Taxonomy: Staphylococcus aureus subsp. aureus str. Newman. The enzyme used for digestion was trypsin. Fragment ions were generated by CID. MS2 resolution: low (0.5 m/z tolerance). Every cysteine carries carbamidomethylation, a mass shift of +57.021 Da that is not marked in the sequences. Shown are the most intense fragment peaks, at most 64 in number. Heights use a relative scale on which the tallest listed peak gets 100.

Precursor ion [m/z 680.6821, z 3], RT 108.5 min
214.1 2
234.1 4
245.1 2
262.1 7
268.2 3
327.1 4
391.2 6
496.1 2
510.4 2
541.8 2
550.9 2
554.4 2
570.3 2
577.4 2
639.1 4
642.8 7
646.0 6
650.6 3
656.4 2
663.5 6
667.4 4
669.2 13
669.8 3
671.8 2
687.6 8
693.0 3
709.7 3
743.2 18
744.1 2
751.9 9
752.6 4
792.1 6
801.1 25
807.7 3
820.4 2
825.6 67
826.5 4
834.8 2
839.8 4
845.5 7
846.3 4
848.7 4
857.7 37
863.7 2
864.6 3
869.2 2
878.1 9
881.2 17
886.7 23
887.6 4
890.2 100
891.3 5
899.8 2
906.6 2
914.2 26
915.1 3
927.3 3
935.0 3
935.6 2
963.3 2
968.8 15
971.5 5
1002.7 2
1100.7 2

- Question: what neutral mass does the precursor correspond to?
  That works out to 2039.024 Da: (m/z − 1.00728) × 3.

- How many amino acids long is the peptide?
  17 residues in total.

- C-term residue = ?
  Lysine, written K.

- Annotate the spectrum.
  864.6 y8
687.6 y12^2+
751.9 y13^2+ +E
825.6 y14^2+ +F
890.2 y15^2+ +E
262.1 b2 +NF
391.2 b3 +E
667.4 b5 +FE
743.2 y13-H2O^2+
881.2 y15-H2O^2+
234.1 a2

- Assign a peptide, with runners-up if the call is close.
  {"NFEFEPFQHPITGELVK(+8)": 0.99}

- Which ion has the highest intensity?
  Identity of m/z 890.2: y15^2+ - the last 15 residues (EFEPFQHPITGELVK), charge 2+.

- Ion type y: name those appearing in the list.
  y8, y12, y13, y14 and y15.